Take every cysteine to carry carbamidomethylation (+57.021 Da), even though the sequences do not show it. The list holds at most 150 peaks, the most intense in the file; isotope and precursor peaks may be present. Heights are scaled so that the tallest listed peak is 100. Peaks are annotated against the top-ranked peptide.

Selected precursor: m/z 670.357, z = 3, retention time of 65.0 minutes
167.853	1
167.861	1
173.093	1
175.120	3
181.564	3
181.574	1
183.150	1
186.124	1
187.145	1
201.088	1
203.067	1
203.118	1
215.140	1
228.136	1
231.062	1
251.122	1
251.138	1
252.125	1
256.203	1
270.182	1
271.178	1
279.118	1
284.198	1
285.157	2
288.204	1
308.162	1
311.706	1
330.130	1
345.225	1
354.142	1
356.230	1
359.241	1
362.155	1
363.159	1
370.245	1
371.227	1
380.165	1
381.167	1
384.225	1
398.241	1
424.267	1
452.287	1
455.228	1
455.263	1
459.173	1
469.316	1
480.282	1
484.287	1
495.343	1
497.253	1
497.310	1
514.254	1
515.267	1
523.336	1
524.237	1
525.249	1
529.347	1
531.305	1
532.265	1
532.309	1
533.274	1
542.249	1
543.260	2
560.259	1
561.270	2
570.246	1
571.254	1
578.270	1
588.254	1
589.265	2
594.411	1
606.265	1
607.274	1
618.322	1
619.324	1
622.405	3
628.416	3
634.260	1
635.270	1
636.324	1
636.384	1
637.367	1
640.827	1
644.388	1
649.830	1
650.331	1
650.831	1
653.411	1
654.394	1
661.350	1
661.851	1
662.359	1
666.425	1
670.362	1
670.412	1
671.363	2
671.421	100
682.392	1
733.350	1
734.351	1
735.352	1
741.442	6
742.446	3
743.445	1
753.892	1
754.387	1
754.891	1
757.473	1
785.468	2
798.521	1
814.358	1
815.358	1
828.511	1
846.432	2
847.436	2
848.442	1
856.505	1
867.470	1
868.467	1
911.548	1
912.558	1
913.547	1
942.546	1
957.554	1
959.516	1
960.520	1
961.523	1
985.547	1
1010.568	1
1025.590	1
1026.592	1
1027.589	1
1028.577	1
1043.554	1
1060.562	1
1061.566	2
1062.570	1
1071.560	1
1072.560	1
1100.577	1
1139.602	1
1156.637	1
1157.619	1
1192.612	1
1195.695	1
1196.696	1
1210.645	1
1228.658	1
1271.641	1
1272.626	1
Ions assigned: 175.120 y1 +R, 345.225 y2 +K[+42.0106], 531.305 y3 +W, 644.388 y4 +I, 741.442 y5 +P, 371.227 y5²⁺, 911.548 y6 +K[+42.0106], 1025.590 y7 +N, 1195.695 y8 +K[+42.0106], 231.062 b2 +DD, 330.130 b3 +V, 459.173 b4 +E, 814.358 b7 +QNL, 203.067 a2, 532.309 y3 13C, 742.446 y5 13C, 743.445 y5 13C2, 815.358 b7 13C, 1026.592 y7 13C, 1027.589 y7 13C2, 1196.696 y8 13C
Peptide: DDVEQNLK[+42.0106]NK[+42.0106]PIWK[+42.0106]R (90%)
Monoisotopic mass: 2008.0378 Da; Bond coverage: 11 of 14; Order taken from the database: Q5-L7

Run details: The analysed material came from Saccharomyces cerevisiae. Sample conditions: material: cells; medium: medium lacking leucine and uracil. Enzyme used for proteolysis: trypsin. Spectra were recorded on Orbitrap Eclipse using HCD fragmentation.